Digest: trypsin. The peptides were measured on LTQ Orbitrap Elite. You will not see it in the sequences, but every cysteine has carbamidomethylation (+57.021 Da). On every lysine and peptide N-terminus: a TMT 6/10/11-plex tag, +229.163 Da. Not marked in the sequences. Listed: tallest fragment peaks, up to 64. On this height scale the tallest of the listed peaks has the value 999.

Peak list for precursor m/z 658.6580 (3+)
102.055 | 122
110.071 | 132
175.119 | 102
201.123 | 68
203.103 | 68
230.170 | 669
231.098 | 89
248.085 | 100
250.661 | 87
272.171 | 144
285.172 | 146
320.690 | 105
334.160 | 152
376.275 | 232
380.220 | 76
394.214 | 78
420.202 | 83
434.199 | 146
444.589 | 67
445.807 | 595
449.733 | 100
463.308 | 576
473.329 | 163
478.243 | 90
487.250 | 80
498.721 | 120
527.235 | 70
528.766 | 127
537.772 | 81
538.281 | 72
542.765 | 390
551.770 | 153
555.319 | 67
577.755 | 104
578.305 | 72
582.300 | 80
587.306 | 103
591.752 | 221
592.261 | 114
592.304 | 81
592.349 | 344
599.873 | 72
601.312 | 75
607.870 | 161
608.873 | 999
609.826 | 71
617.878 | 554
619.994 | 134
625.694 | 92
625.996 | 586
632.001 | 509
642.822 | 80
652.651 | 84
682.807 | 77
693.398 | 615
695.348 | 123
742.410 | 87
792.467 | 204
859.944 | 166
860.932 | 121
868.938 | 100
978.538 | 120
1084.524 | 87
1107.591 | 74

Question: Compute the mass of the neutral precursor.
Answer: 1972.952 Da; that is (m/z − 1.00728) times 3.

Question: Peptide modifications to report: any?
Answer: Yes. To be listed: phosphorylation on S3.

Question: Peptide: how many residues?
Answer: Length: 13 residues.

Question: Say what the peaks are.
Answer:
ion	m/z
Imm-E	102.06
int(VT)	201.12
int(TE-CO)	203.10
cleaved tag	230.17
int(TE)	231.10
b2^2	250.66
b3-H3PO4^2	285.17
b4-H3PO4^2	320.69
b3^2	334.16
y1	376.28
b5^2	434.20
b6-H3PO4^2	449.73
y2	463.31
b7-H3PO4^2	478.24
b6^2	498.72
b7^2	527.24
b8-H3PO4^2	542.77
b8^2	591.75
b9-H3PO4^2	592.30
y3	592.35
parent-H3PO4^3	626.00
b10-H3PO4^2	642.82
parent-H2O^3	652.65
b10-H2O^2	682.81
y4	693.40
y5	792.47
y7	978.54
b8-H3PO4	1084.52

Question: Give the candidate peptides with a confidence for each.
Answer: NRS[Phospho]AEEGEVTESK
Confidence in the match: 99%
Other candidates: n/a

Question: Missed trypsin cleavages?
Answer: Count: 1. Location: after R2.

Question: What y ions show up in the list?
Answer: y1, y2, y3, y4, y5 and y7.